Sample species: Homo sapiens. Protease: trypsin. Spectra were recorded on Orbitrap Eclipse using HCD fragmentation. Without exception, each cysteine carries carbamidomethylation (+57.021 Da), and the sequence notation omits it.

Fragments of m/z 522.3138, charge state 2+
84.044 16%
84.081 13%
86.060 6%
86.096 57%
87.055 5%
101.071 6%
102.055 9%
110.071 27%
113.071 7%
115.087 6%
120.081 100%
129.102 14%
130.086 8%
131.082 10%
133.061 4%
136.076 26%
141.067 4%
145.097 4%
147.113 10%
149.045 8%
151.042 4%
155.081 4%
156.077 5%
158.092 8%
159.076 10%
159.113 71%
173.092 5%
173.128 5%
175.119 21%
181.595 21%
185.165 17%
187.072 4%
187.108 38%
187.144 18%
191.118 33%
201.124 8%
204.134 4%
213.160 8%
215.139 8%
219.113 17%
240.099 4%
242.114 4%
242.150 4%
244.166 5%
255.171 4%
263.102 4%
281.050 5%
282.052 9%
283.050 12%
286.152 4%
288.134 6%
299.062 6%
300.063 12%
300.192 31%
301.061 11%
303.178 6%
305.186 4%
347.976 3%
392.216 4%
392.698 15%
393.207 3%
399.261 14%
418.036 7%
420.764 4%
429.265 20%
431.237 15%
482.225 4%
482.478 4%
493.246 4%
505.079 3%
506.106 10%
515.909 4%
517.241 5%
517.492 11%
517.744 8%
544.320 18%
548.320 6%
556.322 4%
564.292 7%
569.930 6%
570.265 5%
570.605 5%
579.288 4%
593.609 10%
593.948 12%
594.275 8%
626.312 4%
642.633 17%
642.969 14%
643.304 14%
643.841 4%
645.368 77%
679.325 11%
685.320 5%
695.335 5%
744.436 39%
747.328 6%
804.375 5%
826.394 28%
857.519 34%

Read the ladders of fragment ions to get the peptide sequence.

Taking the precursor at m/z 522.3138 with its charge of 2+, we get a neutral mass of 1042.613 Da.

y series, C-terminal end first, starting from the mass of water plus a proton (19.018):
y1 175.119: +156.101 = R
y2 303.178: +128.059 = Q
y3 431.237: +128.059 = Q
y4 544.320: +113.083 = L/I
y5 645.368: +101.048 = T
y6 744.436: +99.068 = V
y7 857.519: +113.083 = L/I
Remaining mass between the last y ion and MH+: 186.10 = possibly S + V

b series from the N-terminal end, starting value H+ (1.007):
b2 187.108: +186.101 = possibly S + V
b3 300.192: +113.084 = L/I
b4 399.261: +99.069 = V

From these steps alone: [gap 186.101]LVTLQQR. I and L are not distinguished.

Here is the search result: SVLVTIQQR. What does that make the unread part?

- SV: calculated 186.100, observed 186.101
Its calculated mass is 1042.613 Da, and the precursor gives 1042.613.

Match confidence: firm, 99%
Fragment ions: immonium Q-NH3 84.044, immonium L/I 86.096, immonium Q 101.071, y1-NH3 158.092, a2 159.113, y1 175.119, b2 187.108, y2-NH3 286.152, b3 300.192, y2 303.178, b4 399.261, y7²⁺ 429.265, y3 431.237, y4 544.320, y5 645.368, y6 744.436, y7 857.519